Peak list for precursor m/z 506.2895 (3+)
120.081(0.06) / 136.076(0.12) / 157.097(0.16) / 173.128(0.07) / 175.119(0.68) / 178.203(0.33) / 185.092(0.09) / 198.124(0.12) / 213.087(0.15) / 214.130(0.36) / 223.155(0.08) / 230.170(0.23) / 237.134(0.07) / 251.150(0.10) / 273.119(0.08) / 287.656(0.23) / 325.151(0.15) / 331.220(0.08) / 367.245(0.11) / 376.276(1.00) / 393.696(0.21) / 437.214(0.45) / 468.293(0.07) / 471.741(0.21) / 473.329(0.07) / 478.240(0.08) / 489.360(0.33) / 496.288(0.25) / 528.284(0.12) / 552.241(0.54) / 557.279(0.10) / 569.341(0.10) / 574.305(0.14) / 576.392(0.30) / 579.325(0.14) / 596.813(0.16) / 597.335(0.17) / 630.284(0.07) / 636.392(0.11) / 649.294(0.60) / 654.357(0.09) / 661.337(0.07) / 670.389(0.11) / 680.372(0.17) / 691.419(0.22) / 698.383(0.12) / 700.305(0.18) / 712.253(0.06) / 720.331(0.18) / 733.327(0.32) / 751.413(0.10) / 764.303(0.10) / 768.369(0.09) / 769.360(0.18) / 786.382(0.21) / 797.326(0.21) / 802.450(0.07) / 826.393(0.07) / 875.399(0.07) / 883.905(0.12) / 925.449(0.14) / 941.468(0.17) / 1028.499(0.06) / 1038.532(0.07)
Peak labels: 376.276 [y1 +K[TMT6plex]], 489.360 [y2 +L], 576.392 [y3 +S], 691.419 [y4 +D], 367.245 [b3 +RPL], 496.288 [b4 +E], 597.335 [b5 +T], 698.383 [b6 +T], 941.468 [b8 +QD], 1028.499 [b9 +S], 802.450 [y5-NH3], 237.134 [b2-NH3], 175.119 [b3-H2O++], 579.325 [b5-H2O], 680.372 [b6-H2O], 468.293 [a4], 569.341 [a5], 670.389 [a6], 230.170 [cleaved tag]
Top hit: RPLETTQDSLK[TMT6plex] (prob. 99%)
Molecular formula: C62[13C]4H114N17[15N]O22
Precursor error: +0.5 ppm
Explained intensity: 37%
Taxon: Mus musculus
Neutral mass: 1515.847 Da

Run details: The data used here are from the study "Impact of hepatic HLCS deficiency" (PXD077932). The sample was sourced from Mus musculus. Study of how liver-specific loss of the biotin ligase Hlcs, which removes all biotin-dependent carboxylation, changes the liver proteome. Livers of 24 h fasted Hlcs floxed mice injected with eGFP (control) or iCre virus were pooled in one TMT 10-plex set and fractionated into 24 fractions. Recorded for this sample: run type: fraction series; material: liver; genotype: Hlcs floxed; time: 24 h fasted; tmt mix: eGFP-injected control and iCre-injected Hlcs liver knockout; fraction: 10. Proteins were cut into peptides with trypsin. Spectra were recorded on Orbitrap Fusion Lumos using HCD fragmentation.